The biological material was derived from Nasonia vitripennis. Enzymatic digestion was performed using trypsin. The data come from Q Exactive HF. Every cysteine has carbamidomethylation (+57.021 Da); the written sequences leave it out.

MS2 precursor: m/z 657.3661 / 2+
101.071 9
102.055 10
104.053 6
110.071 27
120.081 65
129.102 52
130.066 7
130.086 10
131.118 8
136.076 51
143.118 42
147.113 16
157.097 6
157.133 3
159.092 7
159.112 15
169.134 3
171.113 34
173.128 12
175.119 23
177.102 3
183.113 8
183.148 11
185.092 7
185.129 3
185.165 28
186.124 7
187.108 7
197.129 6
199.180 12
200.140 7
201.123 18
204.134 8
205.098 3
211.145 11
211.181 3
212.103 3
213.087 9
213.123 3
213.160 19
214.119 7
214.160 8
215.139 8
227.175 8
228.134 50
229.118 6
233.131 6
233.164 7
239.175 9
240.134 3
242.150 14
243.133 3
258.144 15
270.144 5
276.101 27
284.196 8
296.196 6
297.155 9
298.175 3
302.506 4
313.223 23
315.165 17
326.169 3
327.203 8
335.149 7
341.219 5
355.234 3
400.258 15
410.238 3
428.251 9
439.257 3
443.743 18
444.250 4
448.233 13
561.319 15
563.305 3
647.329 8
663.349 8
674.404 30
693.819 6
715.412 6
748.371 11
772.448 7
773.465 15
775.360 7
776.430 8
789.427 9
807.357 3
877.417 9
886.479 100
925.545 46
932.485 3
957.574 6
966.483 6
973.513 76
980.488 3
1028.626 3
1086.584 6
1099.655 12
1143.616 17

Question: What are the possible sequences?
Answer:
1) GLGLSPDLIICR (prob. 99%)

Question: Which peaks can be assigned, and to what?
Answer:
y7: 886.48
y8: 973.51
b3: 228.13
a2: 143.12
b2: 171.11
y5: 674.40
y1: 175.12
a4: 313.22
y7^2+: 443.74
y10: 1143.62
y4: 561.32
int(GLS): 258.14
y3: 448.23
y6: 789.43
b5: 428.25
int(LGL): 284.20
a3: 200.14
y2: 335.15
b4: 341.22
int(LSP): 298.18
int(PDL): 326.17
int(PDLI): 439.26
b5-H2O: 410.24
y10-H2O^2+: 563.31
int(GLS-H2O): 240.13

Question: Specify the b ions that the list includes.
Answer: b2, b3, b4 and b5.

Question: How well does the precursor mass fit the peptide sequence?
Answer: With a calculated m/z of 657.3659, the error comes to +0.3 ppm.

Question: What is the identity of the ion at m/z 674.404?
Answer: m/z 674.404 is y5: the last 5 residues (LIICR), charge 1+.